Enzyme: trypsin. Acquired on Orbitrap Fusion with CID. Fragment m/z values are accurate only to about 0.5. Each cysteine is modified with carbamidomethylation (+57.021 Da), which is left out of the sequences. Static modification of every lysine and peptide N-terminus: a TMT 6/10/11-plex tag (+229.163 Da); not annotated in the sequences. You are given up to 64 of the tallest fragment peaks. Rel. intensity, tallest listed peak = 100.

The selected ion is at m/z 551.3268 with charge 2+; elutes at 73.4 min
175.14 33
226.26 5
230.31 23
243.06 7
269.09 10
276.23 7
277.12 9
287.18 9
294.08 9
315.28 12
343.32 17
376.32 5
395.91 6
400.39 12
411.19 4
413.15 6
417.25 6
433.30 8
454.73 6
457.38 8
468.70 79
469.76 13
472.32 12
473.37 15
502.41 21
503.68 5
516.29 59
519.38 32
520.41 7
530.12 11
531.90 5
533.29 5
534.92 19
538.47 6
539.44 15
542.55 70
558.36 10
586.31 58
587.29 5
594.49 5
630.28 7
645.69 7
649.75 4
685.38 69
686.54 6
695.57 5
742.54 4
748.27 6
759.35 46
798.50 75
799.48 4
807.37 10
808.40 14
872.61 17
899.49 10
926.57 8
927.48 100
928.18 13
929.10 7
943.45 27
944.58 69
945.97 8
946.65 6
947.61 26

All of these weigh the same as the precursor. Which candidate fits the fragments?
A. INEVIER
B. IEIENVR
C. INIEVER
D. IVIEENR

The answer is A.

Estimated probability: 99%
Interpreted peaks: {"b6": 927.48, "b5": 798.50, "precursor-H2O++": 542.55, "b4": 685.38, "y4": 516.29, "b3": 586.31, "y6": 759.35, "y1": 175.14, "b1": 343.32, "a1": 315.28, "a3": 558.36, "a6": 899.49, "y2-NH3": 287.18, "b2": 457.38, "b4 iso1": 686.54, "y3": 417.25, "b3 iso1": 587.29, "b5 iso1": 799.48}